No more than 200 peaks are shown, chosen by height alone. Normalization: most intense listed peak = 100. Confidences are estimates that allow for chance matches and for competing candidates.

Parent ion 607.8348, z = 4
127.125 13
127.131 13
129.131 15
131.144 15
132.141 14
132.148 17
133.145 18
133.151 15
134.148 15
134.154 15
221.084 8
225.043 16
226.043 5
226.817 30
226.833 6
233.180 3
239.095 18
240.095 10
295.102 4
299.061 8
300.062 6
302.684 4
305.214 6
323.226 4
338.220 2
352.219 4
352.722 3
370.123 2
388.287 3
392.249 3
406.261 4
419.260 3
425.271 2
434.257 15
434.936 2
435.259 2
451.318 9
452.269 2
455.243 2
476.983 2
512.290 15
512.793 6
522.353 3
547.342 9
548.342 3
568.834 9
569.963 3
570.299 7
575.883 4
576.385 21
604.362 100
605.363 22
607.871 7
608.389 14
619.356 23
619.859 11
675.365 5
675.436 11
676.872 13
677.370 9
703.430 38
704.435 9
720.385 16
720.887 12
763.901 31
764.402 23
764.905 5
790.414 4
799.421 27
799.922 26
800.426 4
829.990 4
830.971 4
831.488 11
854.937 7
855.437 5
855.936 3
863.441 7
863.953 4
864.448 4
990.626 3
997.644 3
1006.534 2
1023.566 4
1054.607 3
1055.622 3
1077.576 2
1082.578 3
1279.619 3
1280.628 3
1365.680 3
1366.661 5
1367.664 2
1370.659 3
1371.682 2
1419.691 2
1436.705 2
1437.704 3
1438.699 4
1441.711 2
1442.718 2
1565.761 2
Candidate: (tmtpro)-ELGVQASSDTIGETERK(tmtpro)
Chance of being right: 99%
Mods: a TMTpro tag on the N-terminus and a TMTpro tag on K17 | Formula: C90[13C]14H176N24[15N]4O37 | Calculated monoisotopic mass: 2427.3102 Da | Bond coverage: 13 of 16 | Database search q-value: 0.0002 | Measured neutral mass: 2427.310 Da | Residues whose order the peaks leave open: G12-E13, T14-R16
Peak annotations:
  127.125 reporter
  127.131 reporter
  129.131 reporter
  131.144 reporter
  132.141 reporter
  132.148 reporter
  133.145 reporter
  133.151 reporter
  134.148 reporter
  134.154 reporter
  305.214 whole tag
  406.261 a1+
  419.260 y4++
  434.257 b1+
  435.259 b1+ isotope
  451.318 y1+
  512.290 y6++
  512.793 y6++ isotope
  547.342 b2+
  548.342 b2+ isotope
  568.834 y7++
  604.362 b3+
  605.363 b3+ isotope
  619.356 y8++
  619.859 y8++ isotope
  675.436 a4+
  676.872 y9++
  677.370 y9++ isotope
  703.430 b4+
  704.435 b4+ isotope
  720.385 y10++
  720.887 y10++ isotope
  763.901 y11++
  764.402 y11++ isotope
  764.905 y11++ 2nd isotope
  790.414 y12-H2O++
  799.421 y12++
  799.922 y12++ isotope
  800.426 y12++ 2nd isotope
  831.488 b5+
  854.937 y13-NH3++
  855.437 y13-NH3++ isotope
  855.936 y13-NH3++ 2nd isotope
  863.441 y13++
  1023.566 y6+

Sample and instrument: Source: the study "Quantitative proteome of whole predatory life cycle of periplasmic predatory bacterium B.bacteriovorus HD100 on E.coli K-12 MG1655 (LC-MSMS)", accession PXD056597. The sample originates from Bdellovibrio bacteriovorus HD100. Sample conditions: strain: HD100 and K-12 MG1655; material: cell pellet; genotype: wild type; medium: Ca/HEPES buffer. Protease: trypsin. The experiment used Orbitrap Fusion Lumos as its mass spectrometer.